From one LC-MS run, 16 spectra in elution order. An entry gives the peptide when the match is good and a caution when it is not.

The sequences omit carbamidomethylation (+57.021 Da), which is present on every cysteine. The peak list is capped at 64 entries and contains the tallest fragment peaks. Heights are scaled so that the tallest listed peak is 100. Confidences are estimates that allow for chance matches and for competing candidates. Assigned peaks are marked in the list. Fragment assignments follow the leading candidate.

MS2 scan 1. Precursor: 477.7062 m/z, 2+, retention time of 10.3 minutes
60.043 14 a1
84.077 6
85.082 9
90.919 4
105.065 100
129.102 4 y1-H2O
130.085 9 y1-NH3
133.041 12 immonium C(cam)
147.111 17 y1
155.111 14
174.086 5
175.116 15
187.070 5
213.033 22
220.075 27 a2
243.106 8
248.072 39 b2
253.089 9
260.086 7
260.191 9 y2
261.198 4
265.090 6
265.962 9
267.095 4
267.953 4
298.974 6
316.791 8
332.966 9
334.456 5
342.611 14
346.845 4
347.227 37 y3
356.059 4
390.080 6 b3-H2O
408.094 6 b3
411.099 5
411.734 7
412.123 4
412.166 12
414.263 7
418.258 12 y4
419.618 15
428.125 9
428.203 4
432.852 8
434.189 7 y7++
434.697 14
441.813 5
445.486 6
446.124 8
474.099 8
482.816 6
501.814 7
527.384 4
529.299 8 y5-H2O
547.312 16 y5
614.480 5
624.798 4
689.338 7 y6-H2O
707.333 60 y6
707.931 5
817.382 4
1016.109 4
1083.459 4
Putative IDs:
1. SCCEASLK - 0.99
Monoisotopic mass: 953.3947 Da
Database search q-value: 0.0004
Stretches of unproven order: none

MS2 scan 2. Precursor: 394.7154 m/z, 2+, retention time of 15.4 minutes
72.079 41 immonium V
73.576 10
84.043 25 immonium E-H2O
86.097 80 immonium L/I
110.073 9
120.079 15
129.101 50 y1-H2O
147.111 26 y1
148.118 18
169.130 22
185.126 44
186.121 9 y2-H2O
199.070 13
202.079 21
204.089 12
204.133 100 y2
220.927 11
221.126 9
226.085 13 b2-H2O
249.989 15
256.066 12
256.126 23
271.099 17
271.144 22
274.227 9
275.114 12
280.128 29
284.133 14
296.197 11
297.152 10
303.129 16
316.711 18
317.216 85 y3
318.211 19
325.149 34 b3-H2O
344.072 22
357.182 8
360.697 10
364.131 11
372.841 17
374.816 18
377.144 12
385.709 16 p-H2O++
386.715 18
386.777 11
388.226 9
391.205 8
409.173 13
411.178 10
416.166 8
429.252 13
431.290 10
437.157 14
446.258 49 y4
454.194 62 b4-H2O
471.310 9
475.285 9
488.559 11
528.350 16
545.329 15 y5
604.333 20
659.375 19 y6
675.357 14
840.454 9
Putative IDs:
1. ENVEIGK - 0.90
Monoisotopic mass: 787.4076 Da
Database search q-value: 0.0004
Stretches of unproven order: none

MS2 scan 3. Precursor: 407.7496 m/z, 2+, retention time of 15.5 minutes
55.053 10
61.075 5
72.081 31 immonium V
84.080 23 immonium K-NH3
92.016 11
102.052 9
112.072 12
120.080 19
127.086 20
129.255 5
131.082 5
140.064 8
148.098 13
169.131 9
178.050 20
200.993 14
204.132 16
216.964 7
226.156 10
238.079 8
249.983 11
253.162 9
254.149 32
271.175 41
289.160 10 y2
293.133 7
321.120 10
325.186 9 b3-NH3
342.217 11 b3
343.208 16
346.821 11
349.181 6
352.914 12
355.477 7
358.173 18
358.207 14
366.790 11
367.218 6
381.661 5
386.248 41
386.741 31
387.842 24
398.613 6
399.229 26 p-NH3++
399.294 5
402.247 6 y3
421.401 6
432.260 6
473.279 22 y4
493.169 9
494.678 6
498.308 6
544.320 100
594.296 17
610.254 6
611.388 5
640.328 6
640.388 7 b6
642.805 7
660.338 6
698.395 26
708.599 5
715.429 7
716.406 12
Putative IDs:
1. KVNALNR - 0.65
2. VKNALNR - 0.25
3. another sequence or form - 0.10
The order of two neighbouring residues is in doubt.

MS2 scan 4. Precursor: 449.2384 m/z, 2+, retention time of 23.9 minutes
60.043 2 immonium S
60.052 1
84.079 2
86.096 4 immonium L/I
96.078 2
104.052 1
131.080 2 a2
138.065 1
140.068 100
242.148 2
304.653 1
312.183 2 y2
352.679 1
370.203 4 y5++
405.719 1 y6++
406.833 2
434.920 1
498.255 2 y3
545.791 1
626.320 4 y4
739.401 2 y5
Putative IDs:
1. SAIQWHR - 0.90
Monoisotopic mass: 896.4617 Da
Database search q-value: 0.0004
Stretches of unproven order: H6-R7

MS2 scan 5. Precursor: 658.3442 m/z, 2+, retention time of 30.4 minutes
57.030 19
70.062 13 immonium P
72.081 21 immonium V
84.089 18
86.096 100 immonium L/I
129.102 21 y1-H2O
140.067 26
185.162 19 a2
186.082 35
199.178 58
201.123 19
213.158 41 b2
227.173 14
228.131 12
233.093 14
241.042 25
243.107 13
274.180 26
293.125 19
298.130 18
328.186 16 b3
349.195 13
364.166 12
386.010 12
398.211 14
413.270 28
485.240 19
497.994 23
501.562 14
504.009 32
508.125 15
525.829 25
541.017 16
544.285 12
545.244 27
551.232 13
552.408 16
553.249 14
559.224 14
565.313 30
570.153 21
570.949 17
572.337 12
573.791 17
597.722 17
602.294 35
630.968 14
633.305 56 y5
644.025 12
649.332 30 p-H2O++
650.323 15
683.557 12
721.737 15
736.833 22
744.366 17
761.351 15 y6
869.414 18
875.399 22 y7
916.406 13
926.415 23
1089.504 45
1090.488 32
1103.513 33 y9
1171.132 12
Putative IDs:
1. IVDINQPQTCK - 0.90
Monoisotopic mass: 1314.6602 Da
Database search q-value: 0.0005
Stretches of unproven order: I1-V2, P7-K11

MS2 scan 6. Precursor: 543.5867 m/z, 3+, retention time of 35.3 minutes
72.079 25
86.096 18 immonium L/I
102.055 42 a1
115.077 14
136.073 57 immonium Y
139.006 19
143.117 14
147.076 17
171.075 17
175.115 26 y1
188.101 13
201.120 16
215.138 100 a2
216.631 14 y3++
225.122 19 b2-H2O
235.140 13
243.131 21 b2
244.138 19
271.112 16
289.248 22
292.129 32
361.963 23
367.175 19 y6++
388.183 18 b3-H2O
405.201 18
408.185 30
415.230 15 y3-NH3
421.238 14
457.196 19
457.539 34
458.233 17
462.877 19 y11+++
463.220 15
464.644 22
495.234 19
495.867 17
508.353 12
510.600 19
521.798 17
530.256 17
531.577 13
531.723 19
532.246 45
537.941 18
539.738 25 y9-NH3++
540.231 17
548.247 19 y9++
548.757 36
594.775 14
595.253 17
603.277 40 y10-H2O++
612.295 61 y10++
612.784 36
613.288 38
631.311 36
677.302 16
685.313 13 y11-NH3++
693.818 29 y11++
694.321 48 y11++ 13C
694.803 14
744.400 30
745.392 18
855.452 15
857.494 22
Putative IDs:
1. ELYQNTFGDEEKR - 0.90
Monoisotopic mass: 1627.7478 Da
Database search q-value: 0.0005
Stretches of unproven order: E1-L2, N5-F7, G8-E10, E11-K12

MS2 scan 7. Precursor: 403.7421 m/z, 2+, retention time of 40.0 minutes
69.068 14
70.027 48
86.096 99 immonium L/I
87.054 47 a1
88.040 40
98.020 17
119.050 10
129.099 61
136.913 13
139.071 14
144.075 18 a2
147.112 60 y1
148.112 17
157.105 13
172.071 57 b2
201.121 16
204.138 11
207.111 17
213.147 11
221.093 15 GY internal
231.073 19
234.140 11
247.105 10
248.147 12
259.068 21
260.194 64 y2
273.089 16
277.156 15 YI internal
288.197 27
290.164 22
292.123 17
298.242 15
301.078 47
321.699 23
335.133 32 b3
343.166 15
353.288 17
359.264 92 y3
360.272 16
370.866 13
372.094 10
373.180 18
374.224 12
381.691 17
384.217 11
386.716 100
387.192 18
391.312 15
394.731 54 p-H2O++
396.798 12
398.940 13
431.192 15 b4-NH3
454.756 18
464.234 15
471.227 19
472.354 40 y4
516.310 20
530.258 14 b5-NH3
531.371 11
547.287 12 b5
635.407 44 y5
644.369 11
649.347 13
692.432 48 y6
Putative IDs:
1. NGYIVIK - 0.99
Monoisotopic mass: 805.4698 Da
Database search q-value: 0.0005
Stretches of unproven order: none

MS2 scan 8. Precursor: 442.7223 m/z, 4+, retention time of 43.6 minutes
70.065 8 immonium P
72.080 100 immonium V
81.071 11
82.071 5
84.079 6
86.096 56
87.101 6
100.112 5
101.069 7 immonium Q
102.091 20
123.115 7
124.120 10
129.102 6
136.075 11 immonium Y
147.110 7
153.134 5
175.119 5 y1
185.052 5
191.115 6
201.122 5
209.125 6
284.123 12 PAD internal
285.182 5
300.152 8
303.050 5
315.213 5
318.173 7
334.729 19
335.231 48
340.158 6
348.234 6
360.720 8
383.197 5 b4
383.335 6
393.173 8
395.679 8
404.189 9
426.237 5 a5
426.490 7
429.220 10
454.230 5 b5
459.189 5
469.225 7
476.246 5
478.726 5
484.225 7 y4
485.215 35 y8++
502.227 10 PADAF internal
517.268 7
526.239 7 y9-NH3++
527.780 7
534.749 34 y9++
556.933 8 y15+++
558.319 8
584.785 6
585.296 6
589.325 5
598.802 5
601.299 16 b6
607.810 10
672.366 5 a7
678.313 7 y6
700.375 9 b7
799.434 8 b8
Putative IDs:
1. VPADAFVVYQGHHGDR - 0.99
Monoisotopic mass: 1766.8489 Da
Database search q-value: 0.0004
Stretches of unproven order: P2-D4, Y9-Q10, G11-H12, H13-D15

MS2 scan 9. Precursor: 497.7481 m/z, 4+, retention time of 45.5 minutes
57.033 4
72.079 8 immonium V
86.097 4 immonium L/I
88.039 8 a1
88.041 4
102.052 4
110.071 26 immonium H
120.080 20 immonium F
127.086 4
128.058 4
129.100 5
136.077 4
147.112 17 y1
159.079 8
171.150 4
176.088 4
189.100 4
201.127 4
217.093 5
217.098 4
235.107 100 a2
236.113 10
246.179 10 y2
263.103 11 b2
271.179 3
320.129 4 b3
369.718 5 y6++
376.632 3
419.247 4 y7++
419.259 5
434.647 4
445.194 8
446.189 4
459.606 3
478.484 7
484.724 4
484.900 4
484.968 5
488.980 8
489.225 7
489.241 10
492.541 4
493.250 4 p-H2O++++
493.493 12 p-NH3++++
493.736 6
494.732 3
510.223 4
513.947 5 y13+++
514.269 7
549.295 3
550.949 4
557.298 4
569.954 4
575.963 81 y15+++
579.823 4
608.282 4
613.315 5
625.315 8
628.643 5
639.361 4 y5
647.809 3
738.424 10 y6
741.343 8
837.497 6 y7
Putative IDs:
1. DFGEDHEALHVVQQHVK - 0.99
Monoisotopic mass: 1986.9548 Da
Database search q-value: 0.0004
Stretches of unproven order: D1-F2, D5-H10, Q13-H15

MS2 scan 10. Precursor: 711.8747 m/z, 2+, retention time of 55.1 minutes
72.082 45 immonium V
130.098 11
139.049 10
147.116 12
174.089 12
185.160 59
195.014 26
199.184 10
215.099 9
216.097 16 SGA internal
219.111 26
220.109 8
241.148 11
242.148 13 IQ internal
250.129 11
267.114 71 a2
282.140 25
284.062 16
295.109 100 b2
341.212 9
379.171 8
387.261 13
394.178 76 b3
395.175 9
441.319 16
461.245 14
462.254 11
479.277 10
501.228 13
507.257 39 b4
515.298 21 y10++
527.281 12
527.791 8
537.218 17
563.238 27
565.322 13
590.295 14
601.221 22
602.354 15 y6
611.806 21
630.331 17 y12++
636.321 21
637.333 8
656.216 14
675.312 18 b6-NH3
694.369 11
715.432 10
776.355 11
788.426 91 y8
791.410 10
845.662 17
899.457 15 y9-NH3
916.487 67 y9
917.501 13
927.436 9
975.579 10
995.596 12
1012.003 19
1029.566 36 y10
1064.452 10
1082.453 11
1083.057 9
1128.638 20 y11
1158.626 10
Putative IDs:
1. YMVIQGESGAVIR - 0.99
Monoisotopic mass: 1421.7337 Da
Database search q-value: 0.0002
Stretches of unproven order: G6-E7, S8-R13

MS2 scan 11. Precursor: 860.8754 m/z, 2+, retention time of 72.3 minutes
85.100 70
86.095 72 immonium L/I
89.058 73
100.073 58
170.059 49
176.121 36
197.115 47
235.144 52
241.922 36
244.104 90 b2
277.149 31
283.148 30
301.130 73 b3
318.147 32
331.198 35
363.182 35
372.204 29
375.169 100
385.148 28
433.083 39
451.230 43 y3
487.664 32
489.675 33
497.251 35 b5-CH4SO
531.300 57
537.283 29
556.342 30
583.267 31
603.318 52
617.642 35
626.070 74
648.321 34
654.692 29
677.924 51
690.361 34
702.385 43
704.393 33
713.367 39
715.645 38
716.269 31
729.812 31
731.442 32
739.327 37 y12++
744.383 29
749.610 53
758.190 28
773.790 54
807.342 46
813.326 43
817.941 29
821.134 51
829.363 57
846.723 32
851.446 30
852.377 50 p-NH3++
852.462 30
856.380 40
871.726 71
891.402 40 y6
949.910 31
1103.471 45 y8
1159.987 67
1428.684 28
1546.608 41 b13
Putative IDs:
1. WGGLM[Oxidation]GPDYNYFER - 0.90
Monoisotopic mass: 1719.7351 Da
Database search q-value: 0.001
Stretches of unproven order: W1-G2, L4-G6, P7-D8, Y9-Y11, F12-E13

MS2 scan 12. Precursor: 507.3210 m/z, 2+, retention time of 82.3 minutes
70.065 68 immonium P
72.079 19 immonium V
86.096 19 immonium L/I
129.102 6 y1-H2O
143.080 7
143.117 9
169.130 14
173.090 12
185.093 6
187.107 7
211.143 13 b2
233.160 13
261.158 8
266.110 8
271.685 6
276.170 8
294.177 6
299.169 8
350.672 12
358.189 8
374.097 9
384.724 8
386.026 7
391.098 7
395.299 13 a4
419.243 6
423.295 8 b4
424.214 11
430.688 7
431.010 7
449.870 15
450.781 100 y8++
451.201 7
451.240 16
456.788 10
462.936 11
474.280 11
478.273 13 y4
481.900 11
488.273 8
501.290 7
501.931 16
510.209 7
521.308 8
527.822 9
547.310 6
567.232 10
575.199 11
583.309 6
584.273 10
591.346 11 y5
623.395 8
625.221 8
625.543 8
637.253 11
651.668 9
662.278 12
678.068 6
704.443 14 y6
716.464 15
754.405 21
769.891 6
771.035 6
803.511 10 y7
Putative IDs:
1. LPVLIISMK - 0.90
Monoisotopic mass: 1012.6355 Da
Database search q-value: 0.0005
Stretches of unproven order: I6-K9

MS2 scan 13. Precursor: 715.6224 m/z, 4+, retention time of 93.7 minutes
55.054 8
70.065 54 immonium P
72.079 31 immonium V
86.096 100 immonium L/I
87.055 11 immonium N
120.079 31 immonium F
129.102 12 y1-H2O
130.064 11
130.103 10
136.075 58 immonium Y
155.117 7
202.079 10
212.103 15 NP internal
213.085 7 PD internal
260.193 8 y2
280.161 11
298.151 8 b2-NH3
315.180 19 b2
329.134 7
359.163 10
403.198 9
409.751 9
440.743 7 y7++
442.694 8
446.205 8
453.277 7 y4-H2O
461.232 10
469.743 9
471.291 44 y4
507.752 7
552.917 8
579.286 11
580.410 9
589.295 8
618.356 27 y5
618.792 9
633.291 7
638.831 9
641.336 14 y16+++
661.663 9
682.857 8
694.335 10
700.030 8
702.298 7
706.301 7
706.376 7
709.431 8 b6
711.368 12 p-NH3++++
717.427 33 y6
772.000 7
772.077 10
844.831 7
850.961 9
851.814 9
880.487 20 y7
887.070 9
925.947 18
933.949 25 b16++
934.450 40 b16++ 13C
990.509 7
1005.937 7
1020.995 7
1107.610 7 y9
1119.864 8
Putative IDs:
1. WKAPLIDNPDFKDDPNLYVFPNLK - 0.90
Monoisotopic mass: 2858.4643 Da
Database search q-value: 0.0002
Stretches of unproven order: W1-K2, A3-I6, D7-N8, P9-P15, P21-N22, L23-K24

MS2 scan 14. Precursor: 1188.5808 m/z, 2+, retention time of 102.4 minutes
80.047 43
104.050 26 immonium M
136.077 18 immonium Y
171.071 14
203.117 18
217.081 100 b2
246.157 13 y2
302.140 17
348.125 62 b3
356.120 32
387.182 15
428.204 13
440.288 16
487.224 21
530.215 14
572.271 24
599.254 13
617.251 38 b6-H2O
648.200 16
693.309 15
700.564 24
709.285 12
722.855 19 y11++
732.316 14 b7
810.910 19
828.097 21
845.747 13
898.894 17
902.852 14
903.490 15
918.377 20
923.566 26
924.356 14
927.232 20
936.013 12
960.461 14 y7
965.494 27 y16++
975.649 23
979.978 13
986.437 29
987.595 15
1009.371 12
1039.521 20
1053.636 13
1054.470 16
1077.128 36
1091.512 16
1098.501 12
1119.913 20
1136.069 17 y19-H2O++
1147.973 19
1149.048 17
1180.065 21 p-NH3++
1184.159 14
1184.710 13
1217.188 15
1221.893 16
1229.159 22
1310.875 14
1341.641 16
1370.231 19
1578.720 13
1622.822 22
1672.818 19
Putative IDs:
1. SEMVTSPSLEEIIHYDLWAR - 0.90
Monoisotopic mass: 2375.1467 Da
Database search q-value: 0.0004
Stretches of unproven order: S1-E2, T5-P7, S8-L9, E10-I13, H14-W18, A19-R20

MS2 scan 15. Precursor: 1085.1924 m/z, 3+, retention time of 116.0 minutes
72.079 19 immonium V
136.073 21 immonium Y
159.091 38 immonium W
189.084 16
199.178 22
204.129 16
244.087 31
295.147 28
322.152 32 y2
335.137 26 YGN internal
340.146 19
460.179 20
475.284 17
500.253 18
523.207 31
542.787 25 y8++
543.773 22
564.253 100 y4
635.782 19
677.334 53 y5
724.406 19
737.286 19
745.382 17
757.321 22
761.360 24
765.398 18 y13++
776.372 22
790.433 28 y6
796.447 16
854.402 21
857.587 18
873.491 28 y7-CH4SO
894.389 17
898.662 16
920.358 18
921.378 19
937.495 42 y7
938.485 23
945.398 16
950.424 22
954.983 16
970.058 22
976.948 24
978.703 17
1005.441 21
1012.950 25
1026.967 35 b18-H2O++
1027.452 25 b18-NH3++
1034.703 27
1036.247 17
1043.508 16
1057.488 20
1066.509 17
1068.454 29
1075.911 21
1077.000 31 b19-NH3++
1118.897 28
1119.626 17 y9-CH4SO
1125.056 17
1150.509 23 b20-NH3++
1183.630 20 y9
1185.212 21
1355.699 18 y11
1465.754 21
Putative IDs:
1. LKDTWNVWSEYGNMSSATVFFILNQM[Oxidation]R - 0.90
Monoisotopic mass: 3252.5372 Da
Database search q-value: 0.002
Stretches of unproven order: L1-M14, A17-T18, N24-Q25, M26-R27

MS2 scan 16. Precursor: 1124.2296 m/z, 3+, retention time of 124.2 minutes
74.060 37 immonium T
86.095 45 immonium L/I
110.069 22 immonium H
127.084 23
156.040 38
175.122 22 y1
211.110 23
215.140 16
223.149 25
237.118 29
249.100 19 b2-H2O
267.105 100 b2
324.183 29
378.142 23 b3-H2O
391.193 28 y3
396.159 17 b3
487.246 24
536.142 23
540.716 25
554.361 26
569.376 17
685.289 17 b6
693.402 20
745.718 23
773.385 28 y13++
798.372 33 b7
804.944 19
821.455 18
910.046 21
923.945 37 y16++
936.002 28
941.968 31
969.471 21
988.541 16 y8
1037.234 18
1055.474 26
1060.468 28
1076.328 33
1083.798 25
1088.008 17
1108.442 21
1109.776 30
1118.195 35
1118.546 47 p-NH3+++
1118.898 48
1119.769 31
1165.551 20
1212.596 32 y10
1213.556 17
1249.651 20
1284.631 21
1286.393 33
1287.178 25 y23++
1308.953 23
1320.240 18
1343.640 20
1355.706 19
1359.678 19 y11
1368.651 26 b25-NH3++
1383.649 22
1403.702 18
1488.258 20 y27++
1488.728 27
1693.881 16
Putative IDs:
1. HEEFAALNTEILGVSVDSVFSHLAWVQTDR - 0.90
Monoisotopic mass: 3369.6630 Da
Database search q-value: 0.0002
Stretches of unproven order: H1-E2, F4-A6, N8-V14, S15-D17, S18-V19, S21-H22, L23-Q27, T28-D29

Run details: Origin (species): Morus alba. Sample conditions: material: suspension culture cells; extract: total protein, phenol extraction, tryptic digest. The protease used was trypsin. MS instrument: 6550 iFunnel Q-TOF LC/MS | fragmentation: CID.